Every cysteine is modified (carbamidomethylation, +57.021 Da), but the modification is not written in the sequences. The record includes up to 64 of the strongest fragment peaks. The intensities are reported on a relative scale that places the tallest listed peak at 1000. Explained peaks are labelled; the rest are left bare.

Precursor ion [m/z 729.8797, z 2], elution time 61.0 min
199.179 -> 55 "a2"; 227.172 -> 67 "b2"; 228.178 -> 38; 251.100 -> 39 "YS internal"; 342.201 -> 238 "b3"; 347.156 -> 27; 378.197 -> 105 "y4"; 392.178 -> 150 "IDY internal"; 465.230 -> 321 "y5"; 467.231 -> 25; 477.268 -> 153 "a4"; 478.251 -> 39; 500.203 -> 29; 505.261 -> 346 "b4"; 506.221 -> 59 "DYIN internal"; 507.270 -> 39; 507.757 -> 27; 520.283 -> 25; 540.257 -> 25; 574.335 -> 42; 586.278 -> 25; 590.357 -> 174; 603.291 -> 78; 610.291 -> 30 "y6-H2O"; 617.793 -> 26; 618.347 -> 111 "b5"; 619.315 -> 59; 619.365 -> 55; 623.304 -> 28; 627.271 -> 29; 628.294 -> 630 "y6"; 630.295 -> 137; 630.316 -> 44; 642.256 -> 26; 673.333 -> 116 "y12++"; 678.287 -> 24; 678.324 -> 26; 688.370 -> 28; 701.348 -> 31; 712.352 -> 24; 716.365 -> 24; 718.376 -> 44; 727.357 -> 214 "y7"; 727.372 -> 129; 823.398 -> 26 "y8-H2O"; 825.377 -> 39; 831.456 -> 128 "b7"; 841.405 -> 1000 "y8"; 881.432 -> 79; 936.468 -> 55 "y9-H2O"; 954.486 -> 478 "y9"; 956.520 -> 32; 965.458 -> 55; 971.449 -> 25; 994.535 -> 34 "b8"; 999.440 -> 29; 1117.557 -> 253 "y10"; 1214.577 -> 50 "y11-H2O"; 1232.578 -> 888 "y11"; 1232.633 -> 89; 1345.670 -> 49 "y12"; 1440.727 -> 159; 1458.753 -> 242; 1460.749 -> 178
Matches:
#1 LIDYINVYSGSSK | 99%
Mods: none; Elemental formula: C66H103N15O22; Monoisotopic mass: 1457.7402 Da; Precursor mass error: +3.2 ppm; Intensity explained: 71%; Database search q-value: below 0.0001; From protein: Glutamine cyclotransferase (Fjoh_4569, A5FB48); Position in protein: 253-265; Measured neutral mass: 1457.745 Da

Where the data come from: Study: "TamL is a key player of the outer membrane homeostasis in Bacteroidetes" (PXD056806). Sample origin: Flavobacterium johnsoniae. Digestion of the proteins employed trypsin. Mass spectrometer: timsTOF Pro.